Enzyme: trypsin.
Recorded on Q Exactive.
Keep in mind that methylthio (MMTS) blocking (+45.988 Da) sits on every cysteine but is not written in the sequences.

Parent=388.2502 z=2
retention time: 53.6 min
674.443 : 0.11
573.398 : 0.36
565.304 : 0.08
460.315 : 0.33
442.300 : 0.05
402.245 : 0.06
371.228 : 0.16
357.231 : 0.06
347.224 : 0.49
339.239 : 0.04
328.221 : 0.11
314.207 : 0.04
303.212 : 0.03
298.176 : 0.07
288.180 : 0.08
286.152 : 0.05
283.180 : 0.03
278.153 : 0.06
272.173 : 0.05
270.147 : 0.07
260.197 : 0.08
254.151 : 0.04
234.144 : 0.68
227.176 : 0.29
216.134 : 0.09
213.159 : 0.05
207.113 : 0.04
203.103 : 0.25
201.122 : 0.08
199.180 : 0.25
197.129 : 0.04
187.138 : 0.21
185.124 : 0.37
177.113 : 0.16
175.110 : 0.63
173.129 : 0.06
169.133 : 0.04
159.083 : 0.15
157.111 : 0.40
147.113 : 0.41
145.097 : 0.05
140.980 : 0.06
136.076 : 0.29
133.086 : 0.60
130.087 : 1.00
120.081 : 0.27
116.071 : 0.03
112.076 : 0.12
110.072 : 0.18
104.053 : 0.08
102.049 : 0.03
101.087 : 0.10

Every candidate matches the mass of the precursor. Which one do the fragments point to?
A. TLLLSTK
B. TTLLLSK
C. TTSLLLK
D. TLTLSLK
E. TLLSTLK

Option B. b and y ions that find a matching peak: 3 for A, 7 for B, 5 for C, 5 for D and 4 for E.

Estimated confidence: high, 95%
Fragment ions:
ion	m/z
y1-NH3	130.087
y1	147.113
LS-CO internal	173.129
a2	175.110
LL-CO internal	199.180
LS internal	201.122
b2	203.103
y2-H2O	216.134
LL internal	227.176
y2	234.144
b3-H2O	298.176
LLS internal	314.207
TLL internal	328.221
y3	347.224
y4-H2O	442.300
y4	460.315
y5	573.398
y6	674.443